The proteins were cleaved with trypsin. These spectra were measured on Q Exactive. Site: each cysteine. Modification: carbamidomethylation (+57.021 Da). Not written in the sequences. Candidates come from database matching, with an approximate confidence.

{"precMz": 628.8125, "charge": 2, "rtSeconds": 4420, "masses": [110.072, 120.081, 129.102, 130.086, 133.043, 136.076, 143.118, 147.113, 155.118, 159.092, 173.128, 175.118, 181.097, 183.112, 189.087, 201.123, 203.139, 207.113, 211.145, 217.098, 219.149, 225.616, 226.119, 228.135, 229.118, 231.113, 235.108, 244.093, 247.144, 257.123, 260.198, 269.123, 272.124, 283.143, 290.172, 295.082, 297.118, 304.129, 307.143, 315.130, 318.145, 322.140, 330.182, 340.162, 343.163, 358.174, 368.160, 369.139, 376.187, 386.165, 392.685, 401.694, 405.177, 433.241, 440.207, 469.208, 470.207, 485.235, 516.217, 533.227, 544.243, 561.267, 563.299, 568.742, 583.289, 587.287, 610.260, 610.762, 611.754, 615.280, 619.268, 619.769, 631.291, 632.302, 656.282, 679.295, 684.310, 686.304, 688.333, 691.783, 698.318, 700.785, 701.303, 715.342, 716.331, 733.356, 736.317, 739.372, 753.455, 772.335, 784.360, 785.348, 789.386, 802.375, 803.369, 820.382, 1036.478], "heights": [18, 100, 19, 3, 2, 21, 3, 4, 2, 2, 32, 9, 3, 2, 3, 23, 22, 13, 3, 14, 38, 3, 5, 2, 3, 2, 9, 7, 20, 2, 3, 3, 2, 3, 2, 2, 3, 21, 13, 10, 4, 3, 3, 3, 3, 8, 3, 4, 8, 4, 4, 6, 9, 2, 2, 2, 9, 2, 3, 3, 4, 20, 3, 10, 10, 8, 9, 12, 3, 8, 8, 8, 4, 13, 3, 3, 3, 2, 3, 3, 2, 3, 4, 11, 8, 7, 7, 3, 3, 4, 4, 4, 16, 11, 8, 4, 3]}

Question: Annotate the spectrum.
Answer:
y2 +IA 203.139
y3 +S 290.172
b2 +FV 247.144
b3 +E 376.187
b5 +NA 561.267
b6 +A 632.302
b7 +T 733.356
b8 +S 820.382
b3-H2O 358.174
b5-NH3 544.243
b6-NH3 615.280
b7-H2O 715.342
b7-NH3 716.331
b8-H2O 802.375
b10-H2O 1036.478
a2 219.149
internal NAA 257.123
internal ENA-H2O 297.118
internal SFS-H2O 304.129
internal ENA 315.130
internal SFS 322.140
internal VEN 343.163
internal ENAA 386.165
Imm-F 120.081

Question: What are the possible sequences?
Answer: FVENAATSFSIA (secure)

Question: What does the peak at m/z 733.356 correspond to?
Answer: Assignment for m/z 733.356: b7, i.e. the first 7 residues (FVENAAT), charge 1+.

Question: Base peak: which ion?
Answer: The ion Imm-F gives the peak at m/z 120.081; it corresponds to the immonium ion of phenylalanine.

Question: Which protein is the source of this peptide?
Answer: Oxygen-evolving enhancer protein 2, chloroplastic (PSBP, P29795), residues 247 to 258.

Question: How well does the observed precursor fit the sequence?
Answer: By calculation the m/z is 628.8115, which means an error of +1.6 ppm.